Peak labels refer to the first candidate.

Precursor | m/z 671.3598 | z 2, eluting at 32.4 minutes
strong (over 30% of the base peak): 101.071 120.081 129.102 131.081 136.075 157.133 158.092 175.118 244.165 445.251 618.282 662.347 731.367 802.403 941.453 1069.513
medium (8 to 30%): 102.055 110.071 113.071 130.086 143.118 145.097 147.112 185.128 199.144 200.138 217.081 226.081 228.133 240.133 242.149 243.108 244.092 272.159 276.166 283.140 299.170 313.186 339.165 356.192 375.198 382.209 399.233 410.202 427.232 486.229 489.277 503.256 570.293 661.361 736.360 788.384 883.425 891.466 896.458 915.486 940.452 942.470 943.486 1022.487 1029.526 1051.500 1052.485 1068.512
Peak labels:
y1 +K: 147.112
y3 +NN: 375.198
y4 +Q: 503.256
y5 +D: 618.282
y6 +L: 731.367
y7 +A: 802.403
y8 +L: 915.486
y9 +N: 1029.526
b2 +AL: 185.128
b3 +Q: 313.186
b4 +N: 427.232
y1-H2O: 129.102
y1-NH3: 130.086
y4-NH3: 486.229
y10-H2O²⁺: 570.293
b4-NH3: 410.202
a2: 157.133
a4: 399.233
prec-H2O²⁺: 662.347
NLA internal: 299.170
LQN internal: 356.192
immonium Q: 101.071
Sequence: ALQNLALDQNNK
P(correct): 99%
Modified residues: none
Calculated monoisotopic mass: 1340.7048 Da
Precursor mass error: +0.2 ppm
Protein: Uncharacterized protein (PTTT1_LOCUS31355, A0A8J9X3Y5)
Protein positions: 123-134
Precursor neutral mass: 1340.705 Da

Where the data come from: The sample was prepared from Phaeodactylum tricornutum. Experimental condition: material: cells. The enzyme used for digestion was trypsin. The instrument was Q Exactive Plus.